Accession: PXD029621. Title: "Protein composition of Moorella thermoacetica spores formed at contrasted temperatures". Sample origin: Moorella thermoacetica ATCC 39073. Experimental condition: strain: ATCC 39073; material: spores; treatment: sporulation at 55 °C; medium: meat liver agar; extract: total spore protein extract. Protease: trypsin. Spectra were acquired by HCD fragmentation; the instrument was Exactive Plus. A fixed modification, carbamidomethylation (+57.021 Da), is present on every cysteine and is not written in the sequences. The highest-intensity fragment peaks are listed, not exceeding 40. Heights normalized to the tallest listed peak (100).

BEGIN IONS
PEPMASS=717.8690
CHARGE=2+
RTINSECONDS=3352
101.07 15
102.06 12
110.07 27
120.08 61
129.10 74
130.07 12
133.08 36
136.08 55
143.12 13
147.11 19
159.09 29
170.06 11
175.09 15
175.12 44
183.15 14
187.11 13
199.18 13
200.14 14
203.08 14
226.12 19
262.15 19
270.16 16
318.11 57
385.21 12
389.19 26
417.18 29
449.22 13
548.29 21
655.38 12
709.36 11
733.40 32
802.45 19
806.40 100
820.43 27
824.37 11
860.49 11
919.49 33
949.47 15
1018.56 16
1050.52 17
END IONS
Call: MADVVLPGASFAEK (high, 99%)
Molecular formula: C64H103N15O20S; Calculated mass: 1433.7225 Da; Explained intensity: 49%; Bonds covered: 7 of 13; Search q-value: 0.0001; Precursor neutral mass: 1433.723 Da
Fragment matches: y1 at 147.11, y7 at 709.36, y8 at 806.40, y9 at 919.49, y10 at 1018.56, b2 at 203.08, b3 at 318.11, b4 at 417.18, y1-H2O at 129.10, a2 at 175.09, a4 at 389.19, int PGA at 226.12, int ADVV at 385.21, Imm-E at 102.06, Imm-F at 120.08
Further peaks fit a co-eluting peptide: ALKADGVFVAQTESPIFNSR/3 at m/z 717.38, with y1 at 175.12, y2 at 262.15, b7 at 655.38, y6 at 733.40, b8 at 802.45, y7 at 820.43, y8 at 949.47, y9 at 1050.52